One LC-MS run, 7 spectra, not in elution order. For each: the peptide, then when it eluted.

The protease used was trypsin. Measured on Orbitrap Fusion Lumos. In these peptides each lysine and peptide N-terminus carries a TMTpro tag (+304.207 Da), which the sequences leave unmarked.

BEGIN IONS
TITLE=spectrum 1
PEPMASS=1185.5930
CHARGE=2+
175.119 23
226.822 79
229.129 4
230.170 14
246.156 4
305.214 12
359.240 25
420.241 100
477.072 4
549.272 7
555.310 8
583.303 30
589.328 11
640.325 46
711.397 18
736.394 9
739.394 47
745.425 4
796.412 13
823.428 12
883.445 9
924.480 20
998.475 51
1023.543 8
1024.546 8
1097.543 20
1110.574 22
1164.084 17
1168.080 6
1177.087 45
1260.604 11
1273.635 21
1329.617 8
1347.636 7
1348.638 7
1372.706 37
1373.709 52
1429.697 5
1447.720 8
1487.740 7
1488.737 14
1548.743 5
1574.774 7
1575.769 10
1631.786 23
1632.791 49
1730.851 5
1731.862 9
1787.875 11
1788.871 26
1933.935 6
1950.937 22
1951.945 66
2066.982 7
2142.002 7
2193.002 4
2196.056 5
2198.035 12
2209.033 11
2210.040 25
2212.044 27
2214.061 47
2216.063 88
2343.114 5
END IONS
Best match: DYGVGSDVYSVTSFTELAR (prob. 0.99)
Annotation:
| m/z | ion |
|---|---|
| 420.241 | b1 |
| 1373.709 | y12 M+1 |
| 998.475 | b7 |
| 739.394 | b4 |
| 640.325 | b3 |
| 1177.087 | precursor-NH3^2+ |
| 1372.706 | y12 |
| 583.303 | b2 |
| 359.240 | y3 |
| 1631.786 | y15 |
| 175.119 | y1 |
| 1950.937 | y18 |
| 1110.574 | y10 |
| 1273.635 | y11 |
| 924.480 | y8 |
| 1097.543 | b8 |
| 711.397 | a4 |
| 796.412 | b5 |
| 823.428 | y7 |
| 305.214 | intact tag |
| 1787.875 | y17 |
| 1260.604 | b9 |
| 589.328 | y5 |
| 1575.769 | y14 M+1 |
| 883.445 | b6 |
| 736.394 | y6 |
| 1731.862 | y16 M+1 |
| 1024.546 | y9 M+1 |
| 1023.543 | y9 |
| 555.310 | a2 |
| 1329.617 | b10-H2O |
| 1348.638 | b10 M+1 |
| 1347.636 | b10 |
| 1487.740 | y13 |
| 1574.774 | y14 |
| 2196.056 | b18 |
| 1730.851 | y16 |
| 229.129 | y2-NH3 |
| 246.156 | y2 |
RT (min): 83.7

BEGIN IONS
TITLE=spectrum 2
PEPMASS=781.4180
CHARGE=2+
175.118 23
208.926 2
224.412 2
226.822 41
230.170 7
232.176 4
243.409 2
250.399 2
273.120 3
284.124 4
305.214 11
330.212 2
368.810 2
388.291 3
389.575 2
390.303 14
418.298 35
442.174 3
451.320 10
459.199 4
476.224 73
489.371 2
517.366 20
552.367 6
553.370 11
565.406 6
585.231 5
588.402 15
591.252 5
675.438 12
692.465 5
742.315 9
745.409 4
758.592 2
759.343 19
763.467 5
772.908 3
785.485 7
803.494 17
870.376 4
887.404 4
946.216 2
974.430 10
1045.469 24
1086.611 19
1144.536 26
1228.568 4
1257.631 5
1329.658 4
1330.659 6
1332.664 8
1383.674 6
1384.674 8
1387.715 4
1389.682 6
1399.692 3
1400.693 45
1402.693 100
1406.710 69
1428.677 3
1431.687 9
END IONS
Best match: LVASQPADWDR (prob. 0.99)
Annotation:
| m/z | ion |
|---|---|
| 476.224 | y3 |
| 418.298 | b1 |
| 1144.536 | y10 |
| 1045.469 | y9 |
| 175.118 | y1 |
| 517.366 | b2 |
| 1086.611 | b8 |
| 759.343 | y6 |
| 803.494 | b5 |
| 588.402 | b3 |
| 390.303 | a1 |
| 675.438 | b4 |
| 305.214 | intact tag |
| 974.430 | y8 |
| 742.315 | y6-NH3 |
| 785.485 | b5-H2O |
| 585.231 | internal-PADWD |
| 591.252 | y4 |
| 887.404 | y7 |
| 284.124 | internal-PAD |
| 1387.715 | b10 |
| 459.199 | y3-NH3 |
| 870.376 | y7-NH3 |
| 273.120 | y2-NH3 |
| 772.908 | precursor-NH3^2+ |
| 489.371 | a2 |
RT (min): 61.0

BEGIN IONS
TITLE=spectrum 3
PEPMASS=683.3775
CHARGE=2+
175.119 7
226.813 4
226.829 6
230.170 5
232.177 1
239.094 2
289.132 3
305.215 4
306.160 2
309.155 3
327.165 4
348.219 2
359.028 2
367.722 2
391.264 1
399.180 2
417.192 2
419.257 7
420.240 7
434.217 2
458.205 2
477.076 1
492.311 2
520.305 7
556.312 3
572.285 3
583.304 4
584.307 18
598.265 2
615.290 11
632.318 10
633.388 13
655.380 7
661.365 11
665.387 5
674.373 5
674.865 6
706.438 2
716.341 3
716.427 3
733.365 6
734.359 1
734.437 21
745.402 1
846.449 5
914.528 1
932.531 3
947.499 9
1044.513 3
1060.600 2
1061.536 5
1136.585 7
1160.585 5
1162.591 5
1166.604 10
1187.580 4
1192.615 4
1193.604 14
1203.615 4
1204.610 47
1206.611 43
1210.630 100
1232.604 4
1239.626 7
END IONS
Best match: NTLTPTQMR (prob. 0.99)
Annotation:
| m/z | ion |
|---|---|
| 734.437 | b4 |
| 633.388 | b3 |
| 615.290 | y5-NH3 |
| 632.318 | y5 |
| 947.499 | y8 |
| 419.257 | b1 |
| 520.305 | b2 |
| 175.119 | y1 |
| 733.365 | y6 |
| 674.865 | precursor-NH3^2+ |
| 846.449 | y7 |
| 674.373 | precursor-H2O^2+ |
| 327.165 | internal-PTQ |
| 305.215 | intact tag |
| 716.427 | b4-H2O |
| 309.155 | internal-PTQ-H2O |
| 289.132 | y2-NH3 |
| 716.341 | y6-NH3 |
| 932.531 | b6 |
| 706.438 | a4 |
| 417.192 | y3-NH3 |
| 306.160 | y2 |
| 1060.600 | b7 |
| 492.311 | a2 |
| 458.205 | internal-PTQM |
| 434.217 | y3 |
| 391.264 | a1 |
| 914.528 | b6-H2O |
RT (min): 44.9

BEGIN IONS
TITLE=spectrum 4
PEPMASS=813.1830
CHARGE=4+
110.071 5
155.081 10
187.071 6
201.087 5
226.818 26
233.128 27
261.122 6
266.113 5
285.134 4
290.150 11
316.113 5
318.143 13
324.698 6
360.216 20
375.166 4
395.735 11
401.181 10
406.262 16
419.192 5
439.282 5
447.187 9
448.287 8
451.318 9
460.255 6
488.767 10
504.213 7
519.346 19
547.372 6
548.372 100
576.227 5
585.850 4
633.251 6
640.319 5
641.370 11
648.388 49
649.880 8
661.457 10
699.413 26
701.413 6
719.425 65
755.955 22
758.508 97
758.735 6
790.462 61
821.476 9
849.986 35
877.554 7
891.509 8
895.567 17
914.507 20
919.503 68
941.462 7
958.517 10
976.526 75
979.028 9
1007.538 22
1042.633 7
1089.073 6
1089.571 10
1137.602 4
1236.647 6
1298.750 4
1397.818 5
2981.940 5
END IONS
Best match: TIEAAEGPYGEEGMIVQQFHPLPK (prob. 0.99)
Annotation:
| m/z | ion |
|---|---|
| 548.372 | y2 |
| 758.508 | y4 |
| 976.526 | b7 |
| 919.503 | b6 |
| 719.425 | b4 |
| 790.462 | b5 |
| 648.388 | b3 |
| 849.986 | y12^2+ |
| 233.128 | internal-PY-CO |
| 699.413 | y9^2+ |
| 755.955 | y10^2+ |
| 1007.538 | y15^2+ |
| 914.507 | y13^2+ |
| 519.346 | b2 |
| 895.567 | y5 |
| 406.262 | b1 |
| 318.143 | internal-GPY |
| 641.370 | y8-NH3^2+ |
| 661.457 | y3 |
| 155.081 | internal-GP |
| 1089.571 | y16^2+ M+1 |
| 958.517 | b7-H2O |
| 979.028 | y14^2+ |
| 451.318 | y1 |
| 447.187 | internal-EGPY |
| 821.476 | y11^2+ |
| 649.880 | y8^2+ |
| 891.509 | a6 |
| 448.287 | y5^2+ |
| 1042.633 | y6 |
| 187.071 | internal-EG |
| 261.122 | internal-PY |
| 633.251 | internal-PYGEEG |
| 1236.647 | b9 |
| 758.735 | y17^3+ |
| 701.413 | b4-H2O |
| 1089.073 | y16^2+ |
| 1397.818 | y9 |
| 576.227 | internal-PYGEE |
| 110.071 | immonium H |
| 316.113 | internal-GEE |
| 201.087 | internal-EA |
| 1137.602 | y17^2+ |
| 1298.750 | y8 |
| 585.850 | y7^2+ |
| 375.166 | internal-GPYG |
| 285.134 | internal-FH |
RT (min): 81.5

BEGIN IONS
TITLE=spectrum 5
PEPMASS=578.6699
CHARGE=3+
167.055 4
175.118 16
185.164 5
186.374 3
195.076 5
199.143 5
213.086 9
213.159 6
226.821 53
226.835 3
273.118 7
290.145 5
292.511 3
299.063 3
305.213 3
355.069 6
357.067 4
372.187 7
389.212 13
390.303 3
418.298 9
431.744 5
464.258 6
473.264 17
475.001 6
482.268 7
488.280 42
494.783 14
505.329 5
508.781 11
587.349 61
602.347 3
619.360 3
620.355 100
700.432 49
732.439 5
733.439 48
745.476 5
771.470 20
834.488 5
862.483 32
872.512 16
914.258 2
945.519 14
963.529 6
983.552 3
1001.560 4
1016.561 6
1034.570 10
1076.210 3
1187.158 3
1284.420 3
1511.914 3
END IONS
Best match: LSDLETAIVVVDR (prob. 0.99)
Annotation:
| m/z | ion |
|---|---|
| 620.355 | b3 |
| 587.349 | y5 |
| 700.432 | y6 |
| 733.439 | b4 |
| 488.280 | y4 |
| 862.483 | b5 |
| 771.470 | y7 |
| 872.512 | y8 |
| 175.118 | y1 |
| 945.519 | b6-H2O |
| 389.212 | y3 |
| 1034.570 | b7 |
| 418.298 | b1 |
| 273.118 | y2-NH3 |
| 372.187 | y3-NH3 |
| 213.159 | internal-IV |
| 1016.561 | b7-H2O |
| 963.529 | b6 |
| 290.145 | y2 |
| 185.164 | internal-IV-CO |
| 834.488 | a5 |
| 199.143 | internal-VV |
| 505.329 | b2 |
| 1001.560 | y9 |
| 390.303 | a1 |
| 983.552 | y9-H2O |
| 602.347 | b3-H2O |
| 305.213 | intact tag |
RT (min): 85.9

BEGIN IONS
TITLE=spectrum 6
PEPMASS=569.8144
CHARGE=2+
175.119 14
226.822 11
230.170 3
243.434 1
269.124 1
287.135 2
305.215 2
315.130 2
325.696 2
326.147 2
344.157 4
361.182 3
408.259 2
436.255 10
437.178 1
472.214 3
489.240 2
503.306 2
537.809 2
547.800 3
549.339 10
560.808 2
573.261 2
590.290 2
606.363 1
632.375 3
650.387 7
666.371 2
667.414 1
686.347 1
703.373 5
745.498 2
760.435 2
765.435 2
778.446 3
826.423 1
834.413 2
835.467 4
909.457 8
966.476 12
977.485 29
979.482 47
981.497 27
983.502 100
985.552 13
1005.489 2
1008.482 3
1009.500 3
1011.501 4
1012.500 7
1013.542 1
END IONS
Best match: MLTQGER (prob. 0.99)
Annotation:
| m/z | ion |
|---|---|
| 175.119 | y1 |
| 436.255 | b1 |
| 549.339 | b2 |
| 650.387 | b3 |
| 703.373 | y6 |
| 344.157 | y3-NH3 |
| 835.467 | b5 |
| 778.446 | b4 |
| 632.375 | b3-H2O |
| 361.182 | y3 |
| 472.214 | y4-NH3 |
| 560.808 | precursor-H2O^2+ |
| 305.215 | intact tag |
| 489.240 | y4 |
| 590.290 | y5 |
| 315.130 | internal-QGE |
| 287.135 | y2-NH3 |
| 573.261 | y5-NH3 |
| 408.259 | a1 |
| 760.435 | b4-H2O |
| 686.347 | y6-NH3 |
RT (min): 41.7

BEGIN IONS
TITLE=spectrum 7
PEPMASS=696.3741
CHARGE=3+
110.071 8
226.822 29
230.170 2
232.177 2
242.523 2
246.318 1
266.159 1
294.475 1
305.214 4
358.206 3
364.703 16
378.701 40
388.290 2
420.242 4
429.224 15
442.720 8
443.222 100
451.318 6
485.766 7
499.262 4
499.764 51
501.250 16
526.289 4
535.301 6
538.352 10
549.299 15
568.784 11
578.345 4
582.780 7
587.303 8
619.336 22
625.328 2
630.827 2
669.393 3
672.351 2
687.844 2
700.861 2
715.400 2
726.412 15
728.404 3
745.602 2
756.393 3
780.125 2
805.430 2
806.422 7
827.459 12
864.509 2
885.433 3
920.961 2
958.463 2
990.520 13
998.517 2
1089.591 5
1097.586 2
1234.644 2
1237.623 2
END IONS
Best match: DAAGHELVYTGMSK (prob. 0.99)
Annotation:
| m/z | ion |
|---|---|
| 443.222 | b6^2+ |
| 499.764 | b7^2+ |
| 378.701 | b5^2+ |
| 619.336 | b4 |
| 726.412 | y4 |
| 549.299 | b8^2+ |
| 990.520 | y6 |
| 827.459 | y5 |
| 538.352 | y2 |
| 110.071 | immonium H |
| 451.318 | y1 |
| 1089.591 | y7 |
| 305.214 | intact tag |
| 420.242 | b1 |
| 669.393 | y3 |
| 756.393 | b5 |
| 885.433 | b6 |
| 728.404 | a5 |
| 672.351 | b10-H2O^2+ |
| 630.827 | b9^2+ |
| 1097.586 | b8 |
| 700.861 | b11-H2O^2+ |
| 998.517 | b7 |
RT (min): 56.9